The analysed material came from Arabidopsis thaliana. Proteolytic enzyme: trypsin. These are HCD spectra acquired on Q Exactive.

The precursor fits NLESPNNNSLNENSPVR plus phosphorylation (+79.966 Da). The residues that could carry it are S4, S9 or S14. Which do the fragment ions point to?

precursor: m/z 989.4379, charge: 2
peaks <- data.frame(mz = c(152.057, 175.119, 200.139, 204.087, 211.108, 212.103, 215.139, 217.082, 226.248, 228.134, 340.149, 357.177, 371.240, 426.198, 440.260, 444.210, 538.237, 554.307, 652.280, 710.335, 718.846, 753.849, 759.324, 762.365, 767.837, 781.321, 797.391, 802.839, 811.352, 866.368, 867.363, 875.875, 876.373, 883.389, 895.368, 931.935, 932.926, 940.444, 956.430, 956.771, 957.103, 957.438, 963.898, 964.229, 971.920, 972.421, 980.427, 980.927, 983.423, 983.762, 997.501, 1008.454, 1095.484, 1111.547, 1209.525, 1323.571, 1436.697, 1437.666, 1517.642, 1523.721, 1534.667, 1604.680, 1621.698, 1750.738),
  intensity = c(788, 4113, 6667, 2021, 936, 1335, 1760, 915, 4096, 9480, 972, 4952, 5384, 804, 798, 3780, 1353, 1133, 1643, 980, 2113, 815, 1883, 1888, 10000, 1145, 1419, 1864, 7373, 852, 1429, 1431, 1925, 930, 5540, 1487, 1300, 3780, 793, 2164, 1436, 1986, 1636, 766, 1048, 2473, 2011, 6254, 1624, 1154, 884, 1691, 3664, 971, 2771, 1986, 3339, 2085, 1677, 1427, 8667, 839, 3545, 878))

Localization to S14 is in line with y5 at 652.280, y7 at 895.368 and y8 at 1008.454; localization to S9 is not. The site that agrees with y13++ at 767.837, y7 at 895.368 and y13 at 1534.667 is S14 and not S4. S14 carries the modification: NLESPNNNSLNENS[Phospho]PVR.

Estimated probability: 99%
Peak identities:
mz,ion
175.119,y1
371.240,y3
538.237,y4
652.280,y5
781.321,y6
895.368,y7
1008.454,y8
1095.484,y9
1209.525,y10
1323.571,y11
1534.667,y13
767.837,y13++
1621.698,y14
811.352,y14++
1750.738,y15
875.875,y15++
228.134,b2
357.177,b3
444.210,b4
883.389,b8
440.260,y4-H3PO4
554.307,y5-H3PO4
797.391,y7-H3PO4
997.501,y9-H3PO4
1111.547,y10-H3PO4
1436.697,y13-H3PO4
1517.642,y13-NH3
718.846,y13-H3PO4++
759.324,y13-NH3++
1523.721,y14-H3PO4
1604.680,y14-NH3
762.365,y14-H3PO4++
802.839,y14-NH3++
867.363,y15-NH3++
211.108,b2-NH3
340.149,b3-NH3
426.198,b4-H2O
866.368,b8-NH3
200.139,a2
940.444,parent-H3PO4++
980.427,parent-H2O++
980.927,parent-NH3++
212.103,int PN
217.082,int ES
876.373,y15++ 13C